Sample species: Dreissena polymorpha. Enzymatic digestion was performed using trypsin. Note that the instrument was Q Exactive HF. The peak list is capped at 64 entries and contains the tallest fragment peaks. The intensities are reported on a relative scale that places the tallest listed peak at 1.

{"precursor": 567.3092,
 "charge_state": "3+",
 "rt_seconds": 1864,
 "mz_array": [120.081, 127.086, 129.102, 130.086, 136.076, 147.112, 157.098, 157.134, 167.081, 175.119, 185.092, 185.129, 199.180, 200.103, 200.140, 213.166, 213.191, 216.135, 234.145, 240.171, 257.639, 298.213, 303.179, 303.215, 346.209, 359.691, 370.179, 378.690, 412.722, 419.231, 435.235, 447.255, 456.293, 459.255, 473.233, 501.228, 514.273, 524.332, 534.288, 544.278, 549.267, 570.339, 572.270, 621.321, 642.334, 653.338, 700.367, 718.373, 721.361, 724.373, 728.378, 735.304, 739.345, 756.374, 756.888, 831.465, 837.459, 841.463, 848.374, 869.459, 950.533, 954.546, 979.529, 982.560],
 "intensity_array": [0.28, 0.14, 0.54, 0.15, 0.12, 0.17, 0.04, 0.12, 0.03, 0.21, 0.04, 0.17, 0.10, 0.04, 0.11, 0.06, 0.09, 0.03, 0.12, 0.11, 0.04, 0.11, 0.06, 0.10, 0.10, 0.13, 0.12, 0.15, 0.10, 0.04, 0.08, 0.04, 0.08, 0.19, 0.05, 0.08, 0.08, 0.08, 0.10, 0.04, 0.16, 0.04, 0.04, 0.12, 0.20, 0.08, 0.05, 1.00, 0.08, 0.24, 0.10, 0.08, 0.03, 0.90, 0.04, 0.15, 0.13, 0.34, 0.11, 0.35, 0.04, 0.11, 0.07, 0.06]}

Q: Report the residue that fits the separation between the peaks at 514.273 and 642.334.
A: The spacing comes out at 128.061. That corresponds to glutamine (Q), residue mass 128.059.

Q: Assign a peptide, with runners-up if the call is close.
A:
1. GGRTAAQNIIPSSTGAAK (firm, 99%)

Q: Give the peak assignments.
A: [(718.37, "y8"), (756.37, "b8"), (129.10, "y1-H2O"), (869.46, "b9"), (841.46, "a9"), (642.33, "b7"), (147.11, "y1"), (831.47, "y9"), (378.69, "b8++"), (130.09, "y1-NH3"), (359.69, "y8++"), (370.18, "b8-NH3++"), (621.32, "y7"), (200.14, "y2-H2O"), (534.29, "y6"), (728.38, "a8"), (346.21, "y4"), (435.24, "b9++"), (501.23, "internal PSSTGA"), (514.27, "b6"), (700.37, "y8-H2O"), (447.26, "y5"), (257.64, "b6++"), (185.09, "internal PS"), (200.10, "internal AQ"), (157.10, "internal PS-CO"), (739.35, "b8-NH3"), (167.08, "internal PS-H2O")]

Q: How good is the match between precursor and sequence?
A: Expected m/z 567.3077; deviation +2.6 ppm.

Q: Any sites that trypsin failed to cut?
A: 1: after R3.